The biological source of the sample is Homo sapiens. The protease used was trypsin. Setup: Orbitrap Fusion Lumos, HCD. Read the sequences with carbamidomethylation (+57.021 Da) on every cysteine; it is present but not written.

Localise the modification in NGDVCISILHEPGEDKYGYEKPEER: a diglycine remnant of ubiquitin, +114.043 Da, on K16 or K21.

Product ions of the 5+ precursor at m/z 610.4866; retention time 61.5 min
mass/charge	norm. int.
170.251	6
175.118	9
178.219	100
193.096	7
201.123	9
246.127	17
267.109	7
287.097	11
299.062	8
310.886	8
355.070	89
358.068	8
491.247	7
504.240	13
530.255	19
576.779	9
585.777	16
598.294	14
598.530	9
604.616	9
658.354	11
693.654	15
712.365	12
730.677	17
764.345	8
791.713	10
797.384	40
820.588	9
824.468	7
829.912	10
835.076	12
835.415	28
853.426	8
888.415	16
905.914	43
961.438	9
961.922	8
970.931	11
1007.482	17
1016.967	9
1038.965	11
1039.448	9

Position of the modification: K16. Written out: NGDVCISILHEPGEDK(gg)YGYEKPEER. The fragment evidence, y8++ at 504.240, y9++ at 585.777 and y8 at 1007.482, agrees with K16 but not with K21.

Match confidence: near certain, 99%
Peak identities:
y1 175.118
b3 287.097
y8++ 504.240
y4 530.255
y9-H2O++ 576.779
y9++ 585.777
y5 658.354
y17+++ 730.677
y11++ 764.345
y19+++ 797.384
y20+++ 835.076
y20+++ M+1 835.415
y21+++ 888.415
y14++ 905.914
y15-H2O++ 961.438
y15-NH3++ 961.922
y8 1007.482
y16++ 1038.965